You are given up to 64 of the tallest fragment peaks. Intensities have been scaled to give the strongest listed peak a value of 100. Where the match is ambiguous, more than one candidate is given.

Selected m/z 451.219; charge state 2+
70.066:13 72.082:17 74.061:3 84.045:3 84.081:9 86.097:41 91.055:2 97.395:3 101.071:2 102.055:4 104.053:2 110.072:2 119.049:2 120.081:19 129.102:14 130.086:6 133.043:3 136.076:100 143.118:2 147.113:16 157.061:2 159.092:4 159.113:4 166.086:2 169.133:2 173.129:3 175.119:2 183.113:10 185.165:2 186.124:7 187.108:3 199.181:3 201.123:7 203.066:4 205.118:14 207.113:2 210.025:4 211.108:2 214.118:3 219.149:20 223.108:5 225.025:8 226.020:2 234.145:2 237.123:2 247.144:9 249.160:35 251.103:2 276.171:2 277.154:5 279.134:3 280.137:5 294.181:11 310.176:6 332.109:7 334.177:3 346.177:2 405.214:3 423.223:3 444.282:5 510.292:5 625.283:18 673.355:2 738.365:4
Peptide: YLSDEFK
Conf.: confident, 98%
Molecular formula: C42H60N8O14
Intensity explained: 64%
Bonds covered: 5 of 6
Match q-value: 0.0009
Protein match: Uncharacterized protein (PLOB_00033580, A0ABN8NZN7)
Order taken from the database: S3-D4
Fragment assignments: 84.045 (imm E-H2O) | 84.081 (imm K-NH3) | 86.097 (imm L/I) | 102.055 (imm E) | 120.081 (imm F) | 129.102 (y1-H2O) | 130.086 (y1-NH3) | 136.076 (imm Y) | 147.113 (y1) | 173.129 (internal LS-CO) | 183.113 (internal LS-H2O) | 201.123 (internal LS) | 203.066 (internal SD) | 249.160 (a2) | 276.171 (y2-H2O) | 277.154 (b2) | 294.181 (y2) | 332.109 (internal SDE) | 346.177 (b3-H2O) | 405.214 (y3-H2O) | 423.223 (y3) | 625.283 (y5) | 738.365 (y6)

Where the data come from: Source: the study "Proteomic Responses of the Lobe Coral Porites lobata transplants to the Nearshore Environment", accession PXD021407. Derived from Porites lobata. Sample conditions: material: coral fragment; extract: host S9 post-mitochondrial protein fraction, tryptic digest. The digest was prepared with trypsin. The peptide ions were fragmented by HCD; the mass spectrometer was Q Exactive.